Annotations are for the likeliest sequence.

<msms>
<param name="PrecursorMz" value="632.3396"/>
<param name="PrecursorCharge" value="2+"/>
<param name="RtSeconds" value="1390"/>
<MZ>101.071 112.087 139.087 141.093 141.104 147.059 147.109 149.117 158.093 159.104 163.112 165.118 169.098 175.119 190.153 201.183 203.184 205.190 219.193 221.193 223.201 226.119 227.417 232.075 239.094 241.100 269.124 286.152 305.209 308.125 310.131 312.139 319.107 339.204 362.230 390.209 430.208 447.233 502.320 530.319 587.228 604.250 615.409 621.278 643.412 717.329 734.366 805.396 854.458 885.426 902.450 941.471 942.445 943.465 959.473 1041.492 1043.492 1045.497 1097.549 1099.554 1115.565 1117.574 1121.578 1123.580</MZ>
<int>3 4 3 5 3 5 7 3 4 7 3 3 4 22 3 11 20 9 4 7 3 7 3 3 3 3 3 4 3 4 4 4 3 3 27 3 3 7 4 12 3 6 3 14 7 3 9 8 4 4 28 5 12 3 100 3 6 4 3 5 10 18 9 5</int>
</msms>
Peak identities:
175.119  y1
390.209  y3
447.233  y4
621.278  y5
734.366  y6
805.396  y7
902.450  y8
362.230  b1
530.319  b3
643.412  b4
158.093  y1-17
286.152  y2-17
430.208  y4-17
604.250  y5-17
717.329  y6-17
885.426  y8-17
502.320  a3
615.409  a4
319.107  C[+71.0371]GS internal
101.071  Q immonium
112.087  R-17 immonium
Hits:
1) [+304.2054]-GPALC[+71.0371]GSQR	highly likely
Monoisotopic mass: 1262.6708 Da | Mass error: -4.9 ppm | Matched intensity: 35% | Observed mass: 1262.665 Da | Order not fixed by the main ion series: S7-Q8

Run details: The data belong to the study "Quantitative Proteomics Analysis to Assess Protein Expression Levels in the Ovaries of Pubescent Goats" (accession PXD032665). Biological source: Capra hircus. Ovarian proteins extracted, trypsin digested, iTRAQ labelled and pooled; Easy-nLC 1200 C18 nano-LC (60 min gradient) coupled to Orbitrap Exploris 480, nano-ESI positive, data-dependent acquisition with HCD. The sample: strain: Anhui white goat; material: ovary; itraq mix: prepubertal and pubertal ovaries. Protease used: trypsin.